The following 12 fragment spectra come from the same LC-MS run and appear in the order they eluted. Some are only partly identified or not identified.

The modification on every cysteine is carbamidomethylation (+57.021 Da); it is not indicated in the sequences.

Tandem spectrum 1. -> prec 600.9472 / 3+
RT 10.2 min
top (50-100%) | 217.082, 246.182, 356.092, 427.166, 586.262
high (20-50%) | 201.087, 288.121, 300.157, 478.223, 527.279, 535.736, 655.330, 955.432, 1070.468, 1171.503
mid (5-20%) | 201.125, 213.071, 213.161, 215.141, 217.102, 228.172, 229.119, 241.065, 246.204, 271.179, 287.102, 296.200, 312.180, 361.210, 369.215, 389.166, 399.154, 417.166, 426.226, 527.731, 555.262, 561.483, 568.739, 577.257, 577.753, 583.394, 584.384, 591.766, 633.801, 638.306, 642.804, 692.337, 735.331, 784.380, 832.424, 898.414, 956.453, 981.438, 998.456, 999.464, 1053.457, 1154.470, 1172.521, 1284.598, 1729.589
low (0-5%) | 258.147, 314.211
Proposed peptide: SEAEVLTN[+0.9840]GNEQTNHR via the M+1 peak (very likely)
Calculated monoisotopic mass: 1798.8082 Da; Explained intensity: 62%; Cleavages seen: 12 of 15; Organism: Galleria mellonella; Precursor neutral mass: 1799.820 Da (M+1 peak)
Ions assigned:
312.180: y2
426.226: y3
655.330: y5
784.380: y6
898.414: y7
955.432: y8
478.223: y8++
1070.468: y9
535.736: y9++
1171.503: y10
586.262: y10++
1284.598: y11
642.804: y11++
692.337: y12++
217.082: b2
288.121: b3
417.166: b4
638.306: y5-NH3
577.257: y10-H2O++
577.753: y10-NH3++
633.801: y11-H2O++
399.154: b4-H2O
998.456: b10-H2O
389.166: a4
201.087: internal EA
201.125: internal EV-CO
213.161: internal VL
215.141: internal LT
229.119: internal EV
287.102: internal N[+0.9840]GN
296.200: internal VLT-H2O
300.157: internal AEV
314.211: internal VLT
999.464: b10-H2O isotope

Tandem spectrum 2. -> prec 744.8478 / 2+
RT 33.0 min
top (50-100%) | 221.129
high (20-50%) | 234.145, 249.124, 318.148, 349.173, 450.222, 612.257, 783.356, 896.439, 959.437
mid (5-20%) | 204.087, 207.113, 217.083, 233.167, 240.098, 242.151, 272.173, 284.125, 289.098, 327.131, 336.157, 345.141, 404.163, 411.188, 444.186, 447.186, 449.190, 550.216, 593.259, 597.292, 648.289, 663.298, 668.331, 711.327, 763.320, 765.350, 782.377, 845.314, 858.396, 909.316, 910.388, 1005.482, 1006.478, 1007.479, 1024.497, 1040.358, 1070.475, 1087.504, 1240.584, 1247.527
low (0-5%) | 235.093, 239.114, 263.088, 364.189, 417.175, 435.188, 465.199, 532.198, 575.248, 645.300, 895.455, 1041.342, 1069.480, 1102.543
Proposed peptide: TFSEQLN[+0.9840]AFTN[+0.9840]SK (near certain)
Calculated monoisotopic mass: 1487.6780 Da; Explained intensity: 61%; Cleavages seen: 10 of 12; Precursor neutral mass: 1487.681 Da
Ions assigned:
234.145: y2
349.173: y3
450.222: y4
597.292: y5
668.331: y6
783.356: y7
896.439: y8
1024.497: y9
1240.584: y11
249.124: b2
336.157: b3
465.199: b4
593.259: b5
765.350: y7-H2O
1006.478: y9-H2O
1007.479: y9-NH3
318.148: b3-H2O
447.186: b4-H2O
575.248: b5-H2O
221.129: a2
217.083: internal SE
242.151: internal QL
327.131: internal SEQ-H2O
345.141: internal SEQ
435.188: internal N[+0.9840]AFT

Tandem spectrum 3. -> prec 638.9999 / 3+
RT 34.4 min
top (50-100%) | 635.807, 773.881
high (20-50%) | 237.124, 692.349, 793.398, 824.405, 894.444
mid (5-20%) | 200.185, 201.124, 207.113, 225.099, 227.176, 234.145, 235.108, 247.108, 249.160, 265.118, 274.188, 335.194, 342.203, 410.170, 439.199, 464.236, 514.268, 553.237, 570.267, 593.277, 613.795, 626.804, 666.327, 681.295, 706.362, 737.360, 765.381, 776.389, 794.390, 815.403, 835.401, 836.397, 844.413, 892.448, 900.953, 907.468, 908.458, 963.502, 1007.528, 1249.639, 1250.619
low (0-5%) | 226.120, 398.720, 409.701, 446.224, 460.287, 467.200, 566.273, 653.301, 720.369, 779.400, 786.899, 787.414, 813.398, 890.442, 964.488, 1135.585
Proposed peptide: LLDVSHNQITSLEETSK via the M+1 peak (near certain)
Calculated monoisotopic mass: 1912.9742 Da; Explained intensity: 33%; Cleavages seen: 14 of 16; Organism: Galleria mellonella; Precursor neutral mass: 1913.978 Da (M+1 peak)
Ions assigned:
234.145: y2
335.194: y3
464.236: y4
593.277: y5
706.362: y6
793.398: y7
894.444: y8
1007.528: y9
1135.585: y10
1249.639: y11
737.360: y13++
786.899: y14++
844.413: y15++
900.953: y16++
227.176: b2
342.203: b3
779.400: b7
907.468: b8
446.224: y4-H2O
835.401: y15-H2O++
892.448: y16-NH3++
890.442: b8-NH3
467.200: internal SHNQ

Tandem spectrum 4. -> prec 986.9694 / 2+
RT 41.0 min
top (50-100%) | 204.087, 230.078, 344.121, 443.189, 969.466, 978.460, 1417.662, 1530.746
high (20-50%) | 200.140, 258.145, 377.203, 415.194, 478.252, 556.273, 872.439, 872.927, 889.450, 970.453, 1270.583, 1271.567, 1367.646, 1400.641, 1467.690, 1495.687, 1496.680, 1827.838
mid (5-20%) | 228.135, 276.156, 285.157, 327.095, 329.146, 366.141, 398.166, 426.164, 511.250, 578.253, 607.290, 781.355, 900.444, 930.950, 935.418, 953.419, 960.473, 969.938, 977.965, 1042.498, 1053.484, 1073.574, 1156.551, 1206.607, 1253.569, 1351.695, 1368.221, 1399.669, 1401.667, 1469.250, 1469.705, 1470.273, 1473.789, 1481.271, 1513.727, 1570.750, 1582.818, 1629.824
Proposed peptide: NDNVIFNNAATGLETTEK plus a sodium ion in place of a proton (+21.982 Da), site not determined (very likely)
Organism: Galleria mellonella; Precursor neutral mass: 1971.924 Da
Ions assigned:
276.156: y2
377.203: y3
478.252: y4
1042.498: y10
1156.551: y11
1270.583: y12
1417.662: y13
1530.746: y14
1629.824: y15
872.439: y16++
230.078: b2
344.121: b3
443.189: b4
556.273: b5
1495.687: b14
258.145: y2-H2O
1253.569: y12-NH3
1400.641: y13-NH3
1513.727: y14-NH3
327.095: b3-NH3
426.164: b4-NH3
415.194: a4
1467.690: a14
977.965: precursor-H2O++
978.460: precursor-NH3++
329.146: internal DNV
1496.680: b14 isotope

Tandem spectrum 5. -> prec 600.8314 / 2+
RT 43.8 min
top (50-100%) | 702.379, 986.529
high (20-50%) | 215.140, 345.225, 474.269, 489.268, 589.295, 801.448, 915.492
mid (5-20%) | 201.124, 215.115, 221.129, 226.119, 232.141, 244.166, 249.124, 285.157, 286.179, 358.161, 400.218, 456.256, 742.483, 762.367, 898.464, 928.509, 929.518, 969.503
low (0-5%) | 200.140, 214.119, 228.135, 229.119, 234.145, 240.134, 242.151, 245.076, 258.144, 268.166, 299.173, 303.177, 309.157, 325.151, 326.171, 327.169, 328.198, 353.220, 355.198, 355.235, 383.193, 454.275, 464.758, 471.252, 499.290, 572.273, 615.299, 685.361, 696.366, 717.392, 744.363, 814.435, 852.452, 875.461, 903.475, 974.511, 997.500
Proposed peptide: none found
Precursor neutral mass: 1199.648 Da

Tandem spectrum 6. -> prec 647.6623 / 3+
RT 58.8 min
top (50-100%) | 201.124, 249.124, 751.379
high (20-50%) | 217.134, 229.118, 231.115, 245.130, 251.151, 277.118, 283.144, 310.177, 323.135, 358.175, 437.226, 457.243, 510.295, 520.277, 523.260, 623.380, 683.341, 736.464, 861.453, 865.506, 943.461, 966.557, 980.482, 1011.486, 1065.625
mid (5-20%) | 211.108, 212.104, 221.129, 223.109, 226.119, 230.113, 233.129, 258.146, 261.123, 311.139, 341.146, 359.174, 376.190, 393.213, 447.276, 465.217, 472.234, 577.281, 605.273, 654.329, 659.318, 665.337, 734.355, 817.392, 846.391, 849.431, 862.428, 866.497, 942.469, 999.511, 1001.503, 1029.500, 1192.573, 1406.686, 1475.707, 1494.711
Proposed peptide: PVLHWIDHPYYPFEK (very likely)
Calculated monoisotopic mass: 1939.9621 Da; Explained intensity: 14%; Cleavages seen: 6 of 14; Organism: Galleria mellonella; Precursor neutral mass: 1939.965 Da; Cleavage: one end was not made by the enzyme
Ions assigned:
520.277: y4
683.341: y5
846.391: y6
943.461: y7
472.234: y7++
1494.711: y11
447.276: b4
861.453: b7
258.146: y2-H2O
665.337: y5-H2O

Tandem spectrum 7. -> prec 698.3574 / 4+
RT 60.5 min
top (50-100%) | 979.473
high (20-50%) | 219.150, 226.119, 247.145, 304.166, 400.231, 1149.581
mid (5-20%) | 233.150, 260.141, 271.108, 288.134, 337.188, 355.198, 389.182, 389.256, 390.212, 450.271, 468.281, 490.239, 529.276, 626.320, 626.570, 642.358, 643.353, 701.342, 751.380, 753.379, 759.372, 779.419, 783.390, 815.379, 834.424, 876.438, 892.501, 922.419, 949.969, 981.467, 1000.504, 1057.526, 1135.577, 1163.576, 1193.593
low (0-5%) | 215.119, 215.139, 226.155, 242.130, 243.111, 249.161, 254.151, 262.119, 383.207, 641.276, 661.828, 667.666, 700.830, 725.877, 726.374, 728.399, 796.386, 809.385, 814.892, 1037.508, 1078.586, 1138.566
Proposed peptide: WTPQYLTFSVDKEDWIHIEPGAR via the M+2 peak (very likely)
Calculated monoisotopic mass: 2787.3657 Da; Explained intensity: 30%; Cleavages seen: 15 of 22; Organism: Galleria mellonella; Precursor neutral mass: 2789.400 Da (M+2 peak)
Ions assigned:
400.231: y4
529.276: y5
642.358: y6
779.419: y7
390.212: y7++
892.501: y8
1078.586: y9
1193.593: y10
661.828: y11++
725.877: y12++
783.390: y13++
876.438: y15++
949.969: y16++
1000.504: y17++
1138.566: y19++
759.372: y19+++
834.424: y21+++
288.134: b2
1037.508: b8
383.207: y4-NH3
260.141: a2
226.119: internal PGA
389.182: internal PQY
726.374: y12++ isotope

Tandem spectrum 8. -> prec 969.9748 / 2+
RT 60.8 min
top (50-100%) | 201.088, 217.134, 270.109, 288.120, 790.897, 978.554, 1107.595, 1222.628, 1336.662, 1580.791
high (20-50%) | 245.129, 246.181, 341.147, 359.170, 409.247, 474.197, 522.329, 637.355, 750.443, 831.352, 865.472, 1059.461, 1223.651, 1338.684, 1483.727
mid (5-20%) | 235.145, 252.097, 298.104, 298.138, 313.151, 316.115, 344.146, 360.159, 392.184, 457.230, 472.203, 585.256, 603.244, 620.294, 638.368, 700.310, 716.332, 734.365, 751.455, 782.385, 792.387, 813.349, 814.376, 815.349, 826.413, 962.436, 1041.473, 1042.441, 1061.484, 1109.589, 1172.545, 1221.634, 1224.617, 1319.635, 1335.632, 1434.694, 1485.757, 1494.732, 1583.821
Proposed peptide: AESAPFNN[+0.9840]ELDLDLYVK (likely); else AESAPFN[+0.9840]NELDLDLYVK (long shot)
Organism: Galleria mellonella; Precursor neutral mass: 1937.935 Da
Ions assigned for the leading candidate:
246.181: y2
409.247: y3
522.329: y4
637.355: y5
750.443: y6
865.472: y7
978.554: y8
1107.595: y9
1222.628: y10
1336.662: y11
1483.727: y12
1580.791: y13
790.897: y13++
826.413: y14++
201.088: b2
288.120: b3
1319.635: y11-NH3
782.385: y13-NH3++
270.109: b3-H2O
341.147: b4-H2O
217.134: internal PF-CO
245.129: internal PF
344.146: internal DLD
359.170: internal PFN
392.184: internal DLY
457.230: internal LDLD
472.203: internal NN[+0.9840]EL
474.197: internal PFNN[+0.9840]
603.244: internal PFNN[+0.9840]E

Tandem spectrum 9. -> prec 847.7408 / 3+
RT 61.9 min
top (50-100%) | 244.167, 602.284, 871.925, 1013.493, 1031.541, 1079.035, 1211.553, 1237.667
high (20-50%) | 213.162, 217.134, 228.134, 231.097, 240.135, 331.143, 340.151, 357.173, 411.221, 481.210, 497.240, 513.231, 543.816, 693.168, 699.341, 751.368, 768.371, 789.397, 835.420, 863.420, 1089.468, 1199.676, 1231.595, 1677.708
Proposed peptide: IGCLIN[+0.9840]NLDYATCPVVFTEDPK via the M+1 peak (long shot); else IGCLINNLDYATCPVVFTEDPK via the M+2 peak (long shot); else IGCLINN[+0.9840]LDYATCPVVFTEDPK via the M+1 peak (long shot)
Precursor neutral mass: 2540.201 Da (M+1 peak)
Ions assigned for the leading candidate:
244.167: y2
835.420: y7
1031.541: y9
331.143: b3
768.371: b7-H2O

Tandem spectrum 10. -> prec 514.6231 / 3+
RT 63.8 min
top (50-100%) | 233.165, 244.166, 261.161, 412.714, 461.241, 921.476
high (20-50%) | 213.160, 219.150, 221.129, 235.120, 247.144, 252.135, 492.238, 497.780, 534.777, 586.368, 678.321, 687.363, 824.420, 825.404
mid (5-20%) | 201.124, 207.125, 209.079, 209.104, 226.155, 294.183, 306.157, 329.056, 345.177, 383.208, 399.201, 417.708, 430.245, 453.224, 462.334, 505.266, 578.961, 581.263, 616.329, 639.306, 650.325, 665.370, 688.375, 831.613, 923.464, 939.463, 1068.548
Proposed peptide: IVFLFPHAWWPK via the M+1 peak (near certain)
Calculated monoisotopic mass: 1539.8391 Da; Explained intensity: 47%; Cleavages seen: 8 of 11; Organism: Galleria mellonella; Precursor neutral mass: 1540.847 Da (M+1 peak)
Ions assigned:
244.166: y2
430.245: y3
616.329: y4
687.363: y5
824.420: y6
412.714: y6++
921.476: y7
461.241: y7++
1068.548: y8
534.777: y8++
213.160: b2
226.155: y2-H2O
306.157: internal PHA
453.224: internal FPHA
492.238: internal PHAW
581.263: internal HAWW
678.321: internal PHAWW

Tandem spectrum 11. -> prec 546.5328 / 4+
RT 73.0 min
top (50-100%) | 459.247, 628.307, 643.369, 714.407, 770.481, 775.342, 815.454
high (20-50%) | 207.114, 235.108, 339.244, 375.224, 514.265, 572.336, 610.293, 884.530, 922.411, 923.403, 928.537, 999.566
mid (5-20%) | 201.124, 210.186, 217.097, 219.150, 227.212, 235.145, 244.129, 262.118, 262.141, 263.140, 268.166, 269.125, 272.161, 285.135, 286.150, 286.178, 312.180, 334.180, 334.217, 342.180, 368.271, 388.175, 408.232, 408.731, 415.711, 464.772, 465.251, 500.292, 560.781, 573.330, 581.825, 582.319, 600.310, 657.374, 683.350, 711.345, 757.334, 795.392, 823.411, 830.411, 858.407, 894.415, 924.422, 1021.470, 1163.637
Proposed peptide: ERIN[+0.9840]GGM[+15.9949]FVYALTAAIFHR (near certain)
Calculated monoisotopic mass: 2182.0993 Da; Explained intensity: 67%; Cleavages seen: 14 of 18; Organism: Galleria mellonella; Precursor neutral mass: 2182.102 Da
Ions assigned:
312.180: y2
459.247: y3
572.336: y4
643.369: y5
714.407: y6
815.454: y7
408.232: y7++
928.537: y8
464.772: y8++
999.566: y9
500.292: y9++
581.825: y10++
286.150: b2
514.265: b4
628.307: b6
775.342: b7
388.175: b7++
922.411: b8
1021.470: b9
269.125: b2-NH3
610.293: b6-H2O
711.345: b7-CH4SO
757.334: b7-H2O
858.407: b8-CH4SO
600.310: a6
894.415: a8
207.114: internal YA-CO
235.108: internal YA
235.145: internal VY-CO
244.129: internal TAA
263.140: internal VY
268.166: internal ALT-H2O
285.135: internal FH
286.178: internal ALT

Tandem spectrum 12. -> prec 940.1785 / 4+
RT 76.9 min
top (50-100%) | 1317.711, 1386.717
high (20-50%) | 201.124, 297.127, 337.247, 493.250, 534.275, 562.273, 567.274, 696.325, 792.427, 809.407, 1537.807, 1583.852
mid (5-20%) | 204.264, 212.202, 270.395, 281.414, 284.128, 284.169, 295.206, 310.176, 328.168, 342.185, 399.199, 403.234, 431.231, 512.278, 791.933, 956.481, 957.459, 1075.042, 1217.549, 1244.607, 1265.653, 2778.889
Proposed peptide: TVISECESDPNFNDYHLVDYLTGEFLEEQYK via the M+3 peak (toss-up)
Precursor neutral mass: 3756.685 Da (M+3 peak)
Ions assigned:
310.176: y2
567.274: y4
696.325: y5
809.407: y6
956.481: y7
201.124: b2
512.278: b5-H2O

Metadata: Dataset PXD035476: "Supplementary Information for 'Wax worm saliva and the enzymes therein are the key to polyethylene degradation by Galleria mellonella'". Sample from Galleria mellonella. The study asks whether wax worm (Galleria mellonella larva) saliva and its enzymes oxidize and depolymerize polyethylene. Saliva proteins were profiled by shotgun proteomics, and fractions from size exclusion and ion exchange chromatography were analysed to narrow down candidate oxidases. Saliva diluted in Tris-Cl/NaCl/DTT/glycerol buffer; tryptic peptides separated on Easy-nLC 1000 with PepMap C18 (15 cm), 60 min gradient; Q Exactive HF, data-dependent top-15 HCD, positive mode; Sequest/Proteome Discoverer search. Experimental condition: material: saliva; time: larva; medium: beeswax. Proteolysis was carried out with trypsin. Spectra from Q Exactive HF.